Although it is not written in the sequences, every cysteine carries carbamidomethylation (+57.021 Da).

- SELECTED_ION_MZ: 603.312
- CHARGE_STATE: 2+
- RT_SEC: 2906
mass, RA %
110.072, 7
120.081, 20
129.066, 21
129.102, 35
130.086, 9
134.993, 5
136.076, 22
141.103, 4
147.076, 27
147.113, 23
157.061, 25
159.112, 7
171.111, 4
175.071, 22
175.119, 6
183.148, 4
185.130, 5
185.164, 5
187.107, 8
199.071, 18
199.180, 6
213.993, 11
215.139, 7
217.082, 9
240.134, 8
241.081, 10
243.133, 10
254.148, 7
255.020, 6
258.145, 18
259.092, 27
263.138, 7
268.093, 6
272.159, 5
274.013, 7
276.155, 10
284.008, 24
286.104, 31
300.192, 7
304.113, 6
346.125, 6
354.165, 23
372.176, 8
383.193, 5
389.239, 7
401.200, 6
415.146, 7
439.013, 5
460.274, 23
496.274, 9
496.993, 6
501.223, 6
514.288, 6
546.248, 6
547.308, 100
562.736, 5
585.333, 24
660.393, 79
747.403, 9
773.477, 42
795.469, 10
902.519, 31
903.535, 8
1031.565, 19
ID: SSEELLSALQ[Deamidated]K
ID confidence: 90%
Molecular formula: C51H88N12O21 | Monoisotopic mass: 1204.6187 Da | Explained intensity: 69% | Organism: Homo sapiens | Residues the ladder does not order: none
Peak assignments: 129.102 -> y1-H2O | 130.086 -> y1-NH3 | 147.076 -> a2 | 147.113 -> y1 | 157.061 -> b2-H2O | 175.071 -> b2 | 185.130 -> internal-AL | 199.071 -> internal-SE-H2O | 215.139 -> internal-EL-CO | 217.082 -> internal-SE | 241.081 -> internal-EE-H2O | 243.133 -> internal-EL | 254.148 -> internal-LSA-H2O | 258.145 -> y2-H2O | 259.092 -> internal-EE | 272.159 -> internal-LSA | 276.155 -> y2 | 286.104 -> b3-H2O | 304.113 -> b3 | 346.125 -> internal-SEE | 354.165 -> internal-EEL-H2O | 372.176 -> internal-EEL | 389.239 -> y3 | 401.200 -> internal-SALQ[Deamidated] | 415.146 -> b4-H2O | 460.274 -> y4 | 547.308 -> y5 | 660.393 -> y6 | 773.477 -> y7 | 902.519 -> y8 | 1031.565 -> y9

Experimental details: The specimen is from Homo sapiens. Enzyme: trypsin. The fragments were produced by HCD.